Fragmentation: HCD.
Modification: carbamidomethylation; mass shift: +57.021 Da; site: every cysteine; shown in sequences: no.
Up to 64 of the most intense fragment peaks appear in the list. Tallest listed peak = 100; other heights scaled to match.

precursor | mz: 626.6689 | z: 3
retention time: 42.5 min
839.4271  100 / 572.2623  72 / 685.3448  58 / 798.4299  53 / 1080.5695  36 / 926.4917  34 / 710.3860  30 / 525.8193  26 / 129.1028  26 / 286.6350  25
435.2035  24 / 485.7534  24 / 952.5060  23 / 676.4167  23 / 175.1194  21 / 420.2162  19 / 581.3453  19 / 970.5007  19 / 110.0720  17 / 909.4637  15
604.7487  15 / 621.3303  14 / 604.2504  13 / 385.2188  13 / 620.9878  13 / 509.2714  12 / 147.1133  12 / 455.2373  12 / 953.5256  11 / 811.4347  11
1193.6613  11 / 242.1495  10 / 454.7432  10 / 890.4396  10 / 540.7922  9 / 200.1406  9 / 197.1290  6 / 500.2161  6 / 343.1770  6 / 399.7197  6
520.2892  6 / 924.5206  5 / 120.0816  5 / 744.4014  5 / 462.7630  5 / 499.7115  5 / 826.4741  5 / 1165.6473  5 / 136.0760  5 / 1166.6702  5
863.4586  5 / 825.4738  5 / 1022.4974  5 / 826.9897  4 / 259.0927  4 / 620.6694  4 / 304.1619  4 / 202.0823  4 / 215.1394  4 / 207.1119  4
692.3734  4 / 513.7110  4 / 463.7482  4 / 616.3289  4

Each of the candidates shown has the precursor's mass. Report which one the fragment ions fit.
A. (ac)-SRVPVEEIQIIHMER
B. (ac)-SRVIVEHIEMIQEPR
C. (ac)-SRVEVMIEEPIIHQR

Answer: A

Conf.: near certain
Interpreted peaks: 110.0720 (imm H) | 175.1194 (y1) | 197.1290 (internal-VP) | 242.1495 (internal-IQ) | 259.0927 (internal-EE) | 286.6350 (y4^2+) | 304.1619 (y2) | 343.1770 (y5^2+) | 385.2188 (b3) | 399.7197 (y6^2+) | 420.2162 (b7^2+) | 435.2035 (y3) | 454.7432 (y7-H2O^2+) | 455.2373 (y7-NH3^2+) | 463.7482 (y7^2+) | 520.2892 (y8^2+) | 540.7922 (b9^2+) | 572.2623 (y4) | 581.3453 (b5) | 620.6694 (precursor-H2O^3+) | 620.9878 (precursor-NH3^3+) | 685.3448 (y5) | 692.3734 (b6-H2O) | 710.3860 (b6) | 798.4299 (y6) | 811.4347 (a7) | 839.4271 (b7) | 909.4637 (y7-NH3) | 924.5206 (a8) | 926.4917 (y7) | 952.5060 (b8) | 1080.5695 (b9) | 1193.6613 (b10)